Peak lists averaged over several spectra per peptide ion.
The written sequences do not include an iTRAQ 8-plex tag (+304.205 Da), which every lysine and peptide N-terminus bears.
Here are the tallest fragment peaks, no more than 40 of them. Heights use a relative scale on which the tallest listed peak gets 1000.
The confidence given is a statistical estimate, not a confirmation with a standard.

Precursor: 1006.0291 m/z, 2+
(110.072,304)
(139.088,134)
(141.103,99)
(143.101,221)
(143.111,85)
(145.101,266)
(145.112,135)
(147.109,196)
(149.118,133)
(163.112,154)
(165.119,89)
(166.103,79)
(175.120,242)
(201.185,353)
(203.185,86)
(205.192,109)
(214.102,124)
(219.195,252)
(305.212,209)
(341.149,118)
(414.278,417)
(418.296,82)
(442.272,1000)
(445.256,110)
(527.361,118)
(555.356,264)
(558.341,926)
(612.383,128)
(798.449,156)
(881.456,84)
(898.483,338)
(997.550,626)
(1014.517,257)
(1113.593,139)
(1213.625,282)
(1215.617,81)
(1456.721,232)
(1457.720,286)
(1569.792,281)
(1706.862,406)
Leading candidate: HLGADTDVPAGDIGVGGR - high
Elemental formula: C78[13C]7H139N26[15N]O29
Monoisotopic mass: 2010.0437 Da
Matched intensity: 67%
Protein's organism: Escherichia coli
Stretches of unproven order: A4-D5, T6-D7, P9-D12, G14-G17
Fragment assignments: {"b1": 442.272, "y6": 558.341, "y11": 997.550, "a1": 414.278, "y10": 898.483, "Imm-H": 110.072, "y16 13C": 1457.720, "y13": 1213.625, "y17": 1569.792, "b2": 555.356, "b7": 1014.517, "y1": 175.120, "y16": 1456.721, "intact tag": 305.212, "b5": 798.449, "b8": 1113.593, "b3": 612.383, "a2": 527.361, "internal PAGD": 341.149, "y5": 445.256}

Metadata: Source species: Escherichia coli. Spectra were acquired by HCD fragmentation.